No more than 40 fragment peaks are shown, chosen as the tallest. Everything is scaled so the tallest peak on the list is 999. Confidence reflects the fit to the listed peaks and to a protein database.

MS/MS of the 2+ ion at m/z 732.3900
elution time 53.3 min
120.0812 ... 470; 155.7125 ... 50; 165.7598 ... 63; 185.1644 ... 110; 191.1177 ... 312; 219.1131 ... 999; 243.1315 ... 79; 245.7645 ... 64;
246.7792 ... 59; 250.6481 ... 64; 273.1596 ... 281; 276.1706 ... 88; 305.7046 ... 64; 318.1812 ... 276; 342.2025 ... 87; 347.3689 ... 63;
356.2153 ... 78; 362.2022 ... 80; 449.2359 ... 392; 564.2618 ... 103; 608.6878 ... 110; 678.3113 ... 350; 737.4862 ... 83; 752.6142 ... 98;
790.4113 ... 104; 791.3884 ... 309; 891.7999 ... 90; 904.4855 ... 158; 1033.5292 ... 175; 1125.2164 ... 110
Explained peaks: {"y(3)": 362.2022, "y(4)": 449.2359, "y(5)": 564.2618, "y(6)": 678.3113, "y(7)": 791.3884, "y(8)": 904.4855, "y(9)": 1033.5292, "b(2)": 219.1131, "b(3)": 318.1812, "a(2)": 191.1177, "VLE internal": 342.2025, "LEI internal": 356.2153, "imm F": 120.0812}
Interpretation: FAVLEILNN[+0.9840]SSQK 0.95
Formula: C65H106N16O22
Monoisotopic mass: 1462.7668 Da
Source protein: Clarin-3 (CLRN3, Q8NCR9)
Species: Homo sapiens
Neutral mass: 1462.765 Da
Stretches of unproven order: F1-A2, S11-K13

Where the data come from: The sample comes from Homo sapiens. The protein sample was treated with trypsin for digestion. Fragmentation mode: HCD.